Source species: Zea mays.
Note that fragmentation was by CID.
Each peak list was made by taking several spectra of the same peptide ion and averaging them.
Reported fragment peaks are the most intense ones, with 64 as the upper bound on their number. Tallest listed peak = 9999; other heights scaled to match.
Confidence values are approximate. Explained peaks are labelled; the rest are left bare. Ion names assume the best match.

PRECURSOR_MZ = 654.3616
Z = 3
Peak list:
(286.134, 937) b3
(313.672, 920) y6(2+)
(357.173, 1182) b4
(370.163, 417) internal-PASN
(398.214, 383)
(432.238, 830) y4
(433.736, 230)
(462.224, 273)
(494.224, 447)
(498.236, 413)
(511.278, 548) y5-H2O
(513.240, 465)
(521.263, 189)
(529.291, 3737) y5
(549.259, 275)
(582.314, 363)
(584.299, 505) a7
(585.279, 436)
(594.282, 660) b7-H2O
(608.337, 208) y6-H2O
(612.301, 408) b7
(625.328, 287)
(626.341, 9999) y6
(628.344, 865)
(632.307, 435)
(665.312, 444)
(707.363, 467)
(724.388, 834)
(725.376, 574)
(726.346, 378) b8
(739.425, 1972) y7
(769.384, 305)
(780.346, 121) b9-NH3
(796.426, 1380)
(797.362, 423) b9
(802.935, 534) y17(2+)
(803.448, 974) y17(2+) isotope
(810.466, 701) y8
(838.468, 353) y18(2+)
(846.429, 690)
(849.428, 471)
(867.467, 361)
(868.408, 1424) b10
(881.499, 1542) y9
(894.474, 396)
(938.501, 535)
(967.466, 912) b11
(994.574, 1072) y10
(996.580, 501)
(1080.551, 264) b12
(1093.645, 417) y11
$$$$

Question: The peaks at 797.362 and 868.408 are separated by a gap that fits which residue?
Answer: Observed 71.046, residue mass 71.037, matched to alanine (A).

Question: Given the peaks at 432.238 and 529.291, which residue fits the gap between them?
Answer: Here the gap is 97.053, a match for proline (P) with its residue mass of 97.053.

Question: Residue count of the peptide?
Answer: 21 amino acid residues.

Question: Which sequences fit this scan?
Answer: DGLAPASNAAVLAALPPPTSK (confident)

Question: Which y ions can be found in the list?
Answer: y4, y5, y6, y7, y8, y9, y10, y11, y17 and y18.

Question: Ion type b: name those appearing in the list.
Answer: b3, b4, b7, b8, b9, b10, b11 and b12.